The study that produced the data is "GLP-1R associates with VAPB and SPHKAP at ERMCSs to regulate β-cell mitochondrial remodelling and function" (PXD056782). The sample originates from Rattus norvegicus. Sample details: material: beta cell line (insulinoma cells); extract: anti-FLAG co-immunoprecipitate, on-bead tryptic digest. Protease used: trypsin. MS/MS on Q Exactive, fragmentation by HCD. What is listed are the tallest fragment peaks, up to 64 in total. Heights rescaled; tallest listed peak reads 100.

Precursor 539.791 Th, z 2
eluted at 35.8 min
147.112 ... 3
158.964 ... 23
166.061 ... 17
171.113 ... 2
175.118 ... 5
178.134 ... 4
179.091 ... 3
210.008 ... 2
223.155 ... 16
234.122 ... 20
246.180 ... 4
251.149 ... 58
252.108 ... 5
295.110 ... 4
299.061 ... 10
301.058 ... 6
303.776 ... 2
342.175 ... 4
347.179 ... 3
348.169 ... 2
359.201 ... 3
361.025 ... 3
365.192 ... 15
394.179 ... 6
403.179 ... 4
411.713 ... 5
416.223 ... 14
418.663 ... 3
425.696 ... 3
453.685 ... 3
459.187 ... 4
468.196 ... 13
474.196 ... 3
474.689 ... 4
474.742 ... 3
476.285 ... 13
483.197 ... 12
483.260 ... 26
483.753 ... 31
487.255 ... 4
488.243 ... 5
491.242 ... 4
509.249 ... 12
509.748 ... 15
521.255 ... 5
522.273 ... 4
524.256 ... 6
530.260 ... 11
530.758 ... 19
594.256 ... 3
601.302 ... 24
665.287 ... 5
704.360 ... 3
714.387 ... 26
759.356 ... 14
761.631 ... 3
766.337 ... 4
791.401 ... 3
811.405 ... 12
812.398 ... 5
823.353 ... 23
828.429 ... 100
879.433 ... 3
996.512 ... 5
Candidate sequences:
  LHNLNAGPSR (very high)
Molecular formula: C45H75N17O14
Calculated mass: 1077.5679 Da
Bonds covered: 7 of 9
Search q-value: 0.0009
Source protein: Glycerol-3-phosphate dehydrogenase, mitochondrial (Gpd2, P35571)
Location: 454-463
Taxon: Rattus norvegicus
Neutral mass: 1077.567 Da
Order taken from the database: L1-H2, P8-S9
Fragment assignments: 175.118 -> y1; 359.201 -> y3; 416.223 -> y4; 487.255 -> y5; 601.302 -> y6; 714.387 -> y7; 828.429 -> y8; 251.149 -> b2; 365.192 -> b3; 342.175 -> y3-NH3; 811.405 -> y8-NH3; 347.179 -> b3-H2O; 348.169 -> b3-NH3; 223.155 -> a2; 252.108 -> internal-HN